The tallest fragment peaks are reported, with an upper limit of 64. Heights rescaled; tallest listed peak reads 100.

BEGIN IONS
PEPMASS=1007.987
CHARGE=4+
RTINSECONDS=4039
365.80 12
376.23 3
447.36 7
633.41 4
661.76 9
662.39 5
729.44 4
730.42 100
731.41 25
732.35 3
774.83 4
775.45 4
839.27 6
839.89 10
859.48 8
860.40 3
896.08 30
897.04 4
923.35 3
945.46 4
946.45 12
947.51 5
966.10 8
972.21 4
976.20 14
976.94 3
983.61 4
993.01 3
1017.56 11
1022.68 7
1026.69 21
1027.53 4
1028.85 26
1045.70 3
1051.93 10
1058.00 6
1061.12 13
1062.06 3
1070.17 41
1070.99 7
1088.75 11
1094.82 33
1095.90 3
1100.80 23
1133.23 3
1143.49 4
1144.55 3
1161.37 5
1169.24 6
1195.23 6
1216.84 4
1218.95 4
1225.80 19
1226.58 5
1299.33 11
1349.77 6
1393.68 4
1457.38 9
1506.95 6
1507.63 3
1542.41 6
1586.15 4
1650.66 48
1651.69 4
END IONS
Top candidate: (tmt)-ENENIHNQNPEELC(cam)TSPTLM(ox)TSQVASEPGEAK(tmt)
Confidence: 99%
Elemental formula: C161[13C]8H272N44[15N]2O63S2
Monoisotopic mass: 4027.9145 Da
Share of listed intensity explained: 64%
Bonds covered: 19 of 31
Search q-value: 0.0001
Protein match: Bridging integrator 2 (BIN2, Q9UBW5)
Protein positions: 483-514
Precursor neutral mass: 4027.919 Da
Peak assignments: 730.42 -> y5, 1650.66 -> b27++, 1070.17 -> b16++, 896.08 -> b13++, 731.41 -> y5 iso1, 1026.69 -> b15++, 1225.80 -> b19++, 976.20 -> b14++, 1061.12 -> b16-H2O++, 946.45 -> y7 or y16++, 365.80 -> y5++, 1017.56 -> y8, 1299.33 -> b20++, 839.89 -> b12++, 1457.38 -> b23++, 661.76 -> b9++, 859.48 -> y6, 447.36 -> y2, 1506.95 -> b24++, 1349.77 -> b21++, 1169.24 -> b18++, 1542.41 -> b25++, 633.41 -> y4, 774.83 -> b11++, 376.23 -> y1, 860.40 -> y6 iso1

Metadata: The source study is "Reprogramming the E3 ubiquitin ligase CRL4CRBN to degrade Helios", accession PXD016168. organism=Homo sapiens. Recorded for this sample: run type: fraction series; strain: Jurkat; material: cells; health: T-cell acute lymphoblastic leukemia cell line; time: 4 hours; tmt channels: vehicle (DMSO) x3, ALV1 1 µM, ALV2 1 µM; fraction: 6. Peptides were produced with trypsin as the protease. MS instrument: Orbitrap Fusion Lumos | fragmentation: CID. Expect fragment mass errors of up to 0.5 m/z.